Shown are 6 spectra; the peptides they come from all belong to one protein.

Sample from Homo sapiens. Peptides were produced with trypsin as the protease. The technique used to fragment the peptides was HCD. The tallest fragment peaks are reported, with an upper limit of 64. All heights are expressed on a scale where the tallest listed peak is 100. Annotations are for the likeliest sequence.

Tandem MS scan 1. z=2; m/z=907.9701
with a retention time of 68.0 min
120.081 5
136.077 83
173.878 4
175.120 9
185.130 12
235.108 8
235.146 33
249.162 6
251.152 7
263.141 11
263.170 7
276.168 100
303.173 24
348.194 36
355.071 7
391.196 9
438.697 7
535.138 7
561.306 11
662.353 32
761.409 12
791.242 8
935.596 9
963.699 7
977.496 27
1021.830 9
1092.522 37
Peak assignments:
y1 175.120
y2 276.168
y3 391.196
y5 561.306
y6 662.353
y9 977.496
y10 1092.522
b2 185.130
b3 348.194
AY internal 235.108
YV-CO internal 235.146
YV internal 263.141
immonium Y 136.077
Interpretation: LAYVYLDSEVTGLDTR, 99%

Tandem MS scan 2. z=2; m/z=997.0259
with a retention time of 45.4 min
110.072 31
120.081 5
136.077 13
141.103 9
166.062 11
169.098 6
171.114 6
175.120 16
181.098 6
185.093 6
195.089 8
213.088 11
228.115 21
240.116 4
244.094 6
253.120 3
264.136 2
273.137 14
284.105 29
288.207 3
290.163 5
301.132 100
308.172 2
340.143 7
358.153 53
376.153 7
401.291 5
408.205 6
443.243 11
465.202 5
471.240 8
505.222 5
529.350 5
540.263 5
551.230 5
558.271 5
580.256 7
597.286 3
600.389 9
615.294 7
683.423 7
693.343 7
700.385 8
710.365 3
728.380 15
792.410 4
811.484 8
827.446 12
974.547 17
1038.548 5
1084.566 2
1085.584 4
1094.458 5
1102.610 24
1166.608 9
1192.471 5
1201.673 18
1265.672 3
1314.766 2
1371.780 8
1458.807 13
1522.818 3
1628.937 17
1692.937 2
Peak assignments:
y1 175.120
y2 288.207
y3 401.291
y4 529.350
y5 600.389
y8 1038.548
y9 1166.608
y10 1265.672
y13 1522.818
y15 1692.937
b2 301.132
b3 358.153
b4 471.240
b5 558.271
b6 615.294
b7 728.380
b8 827.446
y6-CH4SO 683.423
y7-CH4SO 811.484
y8-CH4SO 974.547
y9-CH4SO 1102.610
y10-CH4SO 1201.673
y11-CH4SO 1314.766
y12-CH4SO 1371.780
b3-H2O 340.143
b5-H2O 540.263
b6-H2O 597.286
b7-H2O 710.365
a2 273.137
a4 443.243
a7 700.385
GL internal 171.114
HG internal 195.089
HGL internal 308.172
immonium H 110.072
immonium Y 136.077
Interpretation: YHGLSGLVQYQM[Oxidation]AQLLR, 99%

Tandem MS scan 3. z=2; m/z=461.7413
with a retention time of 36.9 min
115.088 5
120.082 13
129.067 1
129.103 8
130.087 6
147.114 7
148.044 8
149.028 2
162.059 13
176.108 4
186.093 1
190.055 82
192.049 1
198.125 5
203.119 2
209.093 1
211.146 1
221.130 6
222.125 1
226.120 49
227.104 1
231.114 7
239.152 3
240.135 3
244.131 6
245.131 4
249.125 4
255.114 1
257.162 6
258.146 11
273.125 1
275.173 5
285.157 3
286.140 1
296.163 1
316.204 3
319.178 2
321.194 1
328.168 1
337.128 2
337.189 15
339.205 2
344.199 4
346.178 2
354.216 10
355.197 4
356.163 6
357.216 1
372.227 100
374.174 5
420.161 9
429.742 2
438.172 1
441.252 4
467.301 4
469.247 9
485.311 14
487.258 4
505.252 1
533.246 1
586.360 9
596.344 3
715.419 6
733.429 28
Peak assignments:
y1 147.114
y2 275.173
y3 372.227
y4 485.311
y5 586.360
y6 733.429
b1 190.055
b2 337.128
b3 438.172
y1-H2O 129.103
y1-NH3 130.087
y2-H2O 257.162
y2-NH3 258.146
y3-H2O 354.216
y3-NH3 355.197
y4-H2O 467.301
y6-H2O 715.419
b2-CH4SO 273.125
b3-CH4SO 374.174
b3-H2O 420.161
b4-CH4SO 487.258
b4-H2O 533.246
a1 162.059
precursor-CH4SO++ 429.742
PQ-CO internal 198.125
LP internal 211.146
FT-CO internal 221.130
PQ internal 226.120
FT-H2O internal 231.114
FT internal 249.125
LPQ internal 339.205
immonium F 120.082
Interpretation: [Acetyl]-M[Oxidation]FTLPQK, 99%

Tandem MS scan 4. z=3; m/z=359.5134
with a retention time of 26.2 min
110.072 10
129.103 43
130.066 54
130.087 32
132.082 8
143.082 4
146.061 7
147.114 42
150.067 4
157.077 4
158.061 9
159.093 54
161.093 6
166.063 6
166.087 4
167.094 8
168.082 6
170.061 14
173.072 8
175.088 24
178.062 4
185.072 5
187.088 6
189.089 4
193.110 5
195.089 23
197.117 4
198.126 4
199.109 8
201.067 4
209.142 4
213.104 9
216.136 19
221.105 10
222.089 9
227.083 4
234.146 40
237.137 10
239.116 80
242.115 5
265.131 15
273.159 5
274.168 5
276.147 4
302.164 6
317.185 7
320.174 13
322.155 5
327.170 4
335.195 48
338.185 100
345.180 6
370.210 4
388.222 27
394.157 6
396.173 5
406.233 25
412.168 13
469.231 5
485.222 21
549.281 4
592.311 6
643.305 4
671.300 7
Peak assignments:
y1 147.114
y2 234.146
y3 335.195
y4 406.233
y5 592.311
b2 239.116
b3 338.185
b4 485.222
b5 671.300
y1-H2O 129.103
y1-NH3 130.087
y2-H2O 216.136
y3-H2O 317.185
y4-H2O 388.222
b2-H2O 221.105
b3-H2O 320.174
a5 643.305
TS-CO internal 161.093
TS internal 189.089
HV-CO internal 209.142
HV internal 237.137
immonium H 110.072
Interpretation: THVM[Oxidation]WATSK, 99%

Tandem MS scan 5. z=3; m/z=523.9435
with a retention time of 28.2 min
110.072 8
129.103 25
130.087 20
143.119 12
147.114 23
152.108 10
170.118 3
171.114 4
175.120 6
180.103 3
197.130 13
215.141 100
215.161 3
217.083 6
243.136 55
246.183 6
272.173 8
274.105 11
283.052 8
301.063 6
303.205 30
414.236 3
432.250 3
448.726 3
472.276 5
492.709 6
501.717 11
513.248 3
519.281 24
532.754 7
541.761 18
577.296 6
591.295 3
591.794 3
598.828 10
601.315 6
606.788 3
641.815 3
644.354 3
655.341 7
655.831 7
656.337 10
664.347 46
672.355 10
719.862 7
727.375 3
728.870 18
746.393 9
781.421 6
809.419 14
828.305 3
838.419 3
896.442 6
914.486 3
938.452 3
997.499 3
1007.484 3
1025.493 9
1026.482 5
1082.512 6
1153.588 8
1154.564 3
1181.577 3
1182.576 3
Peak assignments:
y1 147.114
y2 246.183
y3 303.205
y3++ 152.108
y4 432.250
y5 519.281
y6 656.337
y7 727.375
y11++ 598.828
y12++ 664.347
y13++ 728.870
b2 243.136
b8 914.486
y1-H2O 129.103
y1-NH3 130.087
y4-H2O 414.236
y8-H2O 838.419
y12-H2O++ 655.341
y12-NH3++ 655.831
y13-H2O++ 719.862
a2 215.141
SE internal 217.083
SEG internal 274.105
MALR internal 472.276
immonium H 110.072
Interpretation: LEMALREAHSEGVK, 99%

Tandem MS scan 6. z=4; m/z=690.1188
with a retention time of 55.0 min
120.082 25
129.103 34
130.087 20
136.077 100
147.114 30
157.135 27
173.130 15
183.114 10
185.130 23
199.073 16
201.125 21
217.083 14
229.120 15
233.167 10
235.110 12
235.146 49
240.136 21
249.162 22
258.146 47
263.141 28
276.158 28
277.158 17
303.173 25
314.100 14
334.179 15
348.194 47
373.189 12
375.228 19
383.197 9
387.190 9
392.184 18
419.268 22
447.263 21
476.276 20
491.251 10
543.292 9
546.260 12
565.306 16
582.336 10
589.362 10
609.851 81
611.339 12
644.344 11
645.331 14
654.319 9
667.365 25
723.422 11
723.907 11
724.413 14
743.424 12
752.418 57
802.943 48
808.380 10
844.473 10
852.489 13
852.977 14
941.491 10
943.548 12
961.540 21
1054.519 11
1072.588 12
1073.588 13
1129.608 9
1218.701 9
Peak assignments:
y1 147.114
y2 276.158
y3 375.228
y4 476.276
y5 589.362
y8 961.540
y10 1218.701
y10++ 609.851
y11++ 667.365
y12++ 723.907
y13++ 752.418
y14++ 802.943
b2 185.130
b3 348.194
b4 447.263
b9 1054.519
y1-H2O 129.103
y1-NH3 130.087
y2-H2O 258.146
a2 157.135
a4 419.268
VT-CO internal 173.130
VT-H2O internal 183.114
SE-H2O internal 199.073
VT internal 201.125
SE internal 217.083
LD internal 229.120
AY internal 235.110
YV-CO internal 235.146
YL-CO internal 249.162
YV internal 263.141
YL internal 277.158
AYV internal 334.179
DTR internal 373.189
EVTG internal 387.190
YLD internal 392.184
VYLD internal 491.251
immonium F 120.082
immonium Y 136.077
y12++ 13C 724.413
Interpretation: LAYVYLDSEVTGLDTRPFQLTVEK, 99%

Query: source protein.
1-aminocyclopropane-1-carboxylate synthase-like protein 1 (ACCS, Q96QU6).

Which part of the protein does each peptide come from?
MFTLPQK (1-7), LAYVYLDSEVTGLDTR (210-225), LAYVYLDSEVTGLDTRPFQLTVEK (210-233), LEMALREAHSEGVK (234-247), THVMWATSK (315-323), YHGLSGLVQYQMAQLLR (352-368).

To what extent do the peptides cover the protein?
They cover 71 of 501 residues (14%).